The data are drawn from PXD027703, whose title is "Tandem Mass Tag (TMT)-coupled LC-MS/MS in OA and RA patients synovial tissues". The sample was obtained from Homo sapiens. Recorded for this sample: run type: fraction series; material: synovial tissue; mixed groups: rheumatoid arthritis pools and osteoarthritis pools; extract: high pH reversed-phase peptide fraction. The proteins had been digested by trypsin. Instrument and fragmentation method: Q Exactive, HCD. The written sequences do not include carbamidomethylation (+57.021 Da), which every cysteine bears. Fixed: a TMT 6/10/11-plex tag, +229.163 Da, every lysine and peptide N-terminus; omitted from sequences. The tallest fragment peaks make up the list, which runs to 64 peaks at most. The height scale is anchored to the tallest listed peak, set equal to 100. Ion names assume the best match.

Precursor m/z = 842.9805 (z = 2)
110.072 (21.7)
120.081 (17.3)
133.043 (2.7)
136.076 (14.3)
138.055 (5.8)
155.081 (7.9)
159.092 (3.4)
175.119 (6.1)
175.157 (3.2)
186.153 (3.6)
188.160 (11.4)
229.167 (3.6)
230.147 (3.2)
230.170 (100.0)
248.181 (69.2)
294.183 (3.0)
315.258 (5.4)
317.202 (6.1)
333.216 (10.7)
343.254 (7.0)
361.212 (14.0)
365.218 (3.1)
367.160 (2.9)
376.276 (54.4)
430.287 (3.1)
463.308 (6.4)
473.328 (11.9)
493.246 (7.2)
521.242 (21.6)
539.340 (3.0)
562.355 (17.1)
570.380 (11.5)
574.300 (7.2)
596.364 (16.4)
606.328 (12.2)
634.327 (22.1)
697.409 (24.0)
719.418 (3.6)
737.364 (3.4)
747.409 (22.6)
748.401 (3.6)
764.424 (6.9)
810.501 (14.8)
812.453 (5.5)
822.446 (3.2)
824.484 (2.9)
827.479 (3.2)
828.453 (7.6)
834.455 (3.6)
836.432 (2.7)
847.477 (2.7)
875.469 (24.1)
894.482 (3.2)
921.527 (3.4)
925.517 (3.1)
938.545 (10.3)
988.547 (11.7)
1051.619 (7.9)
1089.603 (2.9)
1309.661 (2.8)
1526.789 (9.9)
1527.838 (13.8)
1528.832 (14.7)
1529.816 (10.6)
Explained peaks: 376.276 = y1 +K, 539.340 = y2 +Y, 596.364 = y3 +G, 697.409 = y4 +T, 810.501 = y5 +I, 938.545 = y6 +Q, 361.212 = b1 +M, 521.242 = b2 +C, 634.327 = b3 +L, 747.409 = b4 +L, 875.469 = b5 +Q, 988.547 = b6 +I, 1089.603 = b7 +T, 921.527 = y6-17, 333.216 = a1, 493.246 = a2, 606.328 = a3, 719.418 = a4, 847.477 = a5, 133.043 = immonium C(cam), 136.076 = immonium Y, 230.170 = tag ion
ID: MCLLQITGYK
Confidence: 99%
Alternative assignments: -
PTMs: only the fixed ones; Elemental formula: C70[13C]8H131N15[15N]2O19S2; Theoretical neutral mass: 1683.9458 Da; Bonds covered: 9 of 9; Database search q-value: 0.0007; Protein match: ELMO domain-containing protein 2 (ELMOD2, Q8IZ81); Organism: Homo sapiens; Residues whose order the peaks leave open: none